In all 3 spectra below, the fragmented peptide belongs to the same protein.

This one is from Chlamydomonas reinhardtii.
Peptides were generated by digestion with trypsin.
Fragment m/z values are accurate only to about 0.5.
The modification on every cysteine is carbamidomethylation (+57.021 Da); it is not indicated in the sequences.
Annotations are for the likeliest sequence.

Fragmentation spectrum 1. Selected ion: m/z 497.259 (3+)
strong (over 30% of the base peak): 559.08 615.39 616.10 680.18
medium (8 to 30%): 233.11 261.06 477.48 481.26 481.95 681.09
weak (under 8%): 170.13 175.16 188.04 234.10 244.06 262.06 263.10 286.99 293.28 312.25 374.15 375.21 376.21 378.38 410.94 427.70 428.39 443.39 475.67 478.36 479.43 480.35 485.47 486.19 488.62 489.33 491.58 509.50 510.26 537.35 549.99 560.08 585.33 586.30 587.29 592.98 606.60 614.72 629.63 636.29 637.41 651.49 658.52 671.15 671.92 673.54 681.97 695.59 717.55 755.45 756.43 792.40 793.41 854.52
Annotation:
y4: 585.33
y4(2+): 293.28
y6: 755.45
y6(2+): 378.38
y7(2+): 427.70
y8(2+): 477.48
y9(2+): 559.08
y10(2+): 615.39
y11(2+): 680.18
b2: 261.06
b3: 374.15
b7: 792.40
y3-NH3: 481.26
a2: 233.11
b3 isotope: 375.21
y4 isotope: 586.30
y6 isotope: 756.43
b7 isotope: 793.41
Best hit: MELYVVGLSWHR
Match confidence: 99%

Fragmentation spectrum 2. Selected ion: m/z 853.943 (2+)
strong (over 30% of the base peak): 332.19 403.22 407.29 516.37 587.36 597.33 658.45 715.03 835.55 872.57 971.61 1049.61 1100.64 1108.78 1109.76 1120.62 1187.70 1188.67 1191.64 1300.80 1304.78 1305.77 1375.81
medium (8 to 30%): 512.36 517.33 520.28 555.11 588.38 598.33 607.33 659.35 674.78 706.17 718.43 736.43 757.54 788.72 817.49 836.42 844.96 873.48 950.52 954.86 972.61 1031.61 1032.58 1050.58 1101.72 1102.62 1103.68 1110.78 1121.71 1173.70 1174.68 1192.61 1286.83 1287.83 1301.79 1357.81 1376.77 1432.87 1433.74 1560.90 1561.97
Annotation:
y3: 332.19
y4: 403.22
y5: 516.37
y6: 587.36
y7: 658.45
y8: 757.54
y9: 872.57
y10: 971.61
y11: 1100.64
y12: 1187.70
y13: 1300.80
y14(2+): 715.03
y15(2+): 788.72
b3: 407.29
b4: 520.28
b5: 607.33
b6: 736.43
b7: 835.55
b8: 950.52
b9: 1049.61
b10: 1120.62
b11: 1191.64
b12: 1304.78
b13: 1375.81
b14: 1432.87
b15: 1560.90
b6-H2O: 718.43
b7-H2O: 817.49
b9-H2O: 1031.61
b11-H2O: 1173.70
b13-H2O: 1357.81
prec-H2O(2+): 844.96
y5 isotope: 517.33
y6 isotope: 588.38
y7 isotope: 659.35
b7 isotope: 836.42
y9 isotope: 873.48
y10 isotope: 972.61
b9 isotope: 1050.58
y11 isotope: 1101.72
b10 isotope: 1121.71
b11-H2O isotope: 1174.68
y12 isotope: 1188.67
b11 isotope: 1192.61
y13 isotope: 1301.79
b12 isotope: 1305.77
b13 isotope: 1376.77
b14 isotope: 1433.74
b15 isotope: 1561.97
Best hit: MFQLSEVDVAALAGKQ
Match confidence: 99%

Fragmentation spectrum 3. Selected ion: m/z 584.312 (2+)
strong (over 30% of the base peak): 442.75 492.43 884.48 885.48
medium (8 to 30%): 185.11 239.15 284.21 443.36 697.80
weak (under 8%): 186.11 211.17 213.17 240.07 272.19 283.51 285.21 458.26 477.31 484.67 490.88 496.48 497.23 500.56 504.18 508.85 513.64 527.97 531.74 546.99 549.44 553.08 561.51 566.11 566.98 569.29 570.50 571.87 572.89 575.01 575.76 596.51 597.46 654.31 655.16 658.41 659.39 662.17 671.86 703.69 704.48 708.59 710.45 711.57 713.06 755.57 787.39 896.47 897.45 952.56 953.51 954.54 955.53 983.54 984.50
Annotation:
y2: 272.19
y3: 458.26
y5: 658.41
y7: 884.48
y7(2+): 442.75
y8: 983.54
y8(2+): 492.43
b2: 185.11
b3: 284.21
b7: 710.45
b8: 896.47
y5 isotope: 659.39
b7 isotope: 711.57
y7 isotope: 885.48
b8 isotope: 897.45
y8 isotope: 984.50
Best hit: LAVPEAEWPR
Match confidence: 99%

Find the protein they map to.
Glutamyl-tRNA reductase (HemA, Q9FPR7).

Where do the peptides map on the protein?
LAVPEAEWPR (100-109), MELYVVGLSWHR (132-143), MFQLSEVDVAALAGKQ (507-522).

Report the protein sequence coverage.
Coverage by residue: 38 of 522 (7%).